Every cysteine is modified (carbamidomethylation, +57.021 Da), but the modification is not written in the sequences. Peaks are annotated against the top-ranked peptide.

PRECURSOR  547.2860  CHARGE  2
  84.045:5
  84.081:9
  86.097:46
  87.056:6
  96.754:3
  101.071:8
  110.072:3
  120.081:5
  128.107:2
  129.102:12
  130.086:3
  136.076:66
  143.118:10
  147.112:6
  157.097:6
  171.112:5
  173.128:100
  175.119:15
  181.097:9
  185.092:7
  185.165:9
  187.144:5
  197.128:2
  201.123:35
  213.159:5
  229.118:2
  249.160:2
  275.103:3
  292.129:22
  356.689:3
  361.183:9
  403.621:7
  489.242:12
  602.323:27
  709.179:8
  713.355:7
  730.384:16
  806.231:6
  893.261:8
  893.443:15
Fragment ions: 84.045 -> immonium E-H2O, 86.097 -> immonium L/I, 101.071 -> immonium Q, 136.076 -> immonium Y, 173.128 -> a2, 175.119 -> y1, 201.123 -> b2, 292.129 -> internal-YQ, 356.689 -> y6-H2O²⁺, 361.183 -> y3, 489.242 -> y4, 602.323 -> y5, 713.355 -> y6-NH3, 730.384 -> y6, 893.443 -> y7
Interpretation: SLYQIQGER, probability 99%
Precursor mass error: +1.0 ppm; Matched intensity: 73%; Bonds covered: 6 of 8; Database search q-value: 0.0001; Neutral mass: 1092.557 Da

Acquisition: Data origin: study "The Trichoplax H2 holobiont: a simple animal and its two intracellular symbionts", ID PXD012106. Sample species: Trichoplax sp. H2. Sample details: material: whole animals. Peptides were generated by digestion with trypsin. MS instrument: Q Exactive | fragmentation: HCD.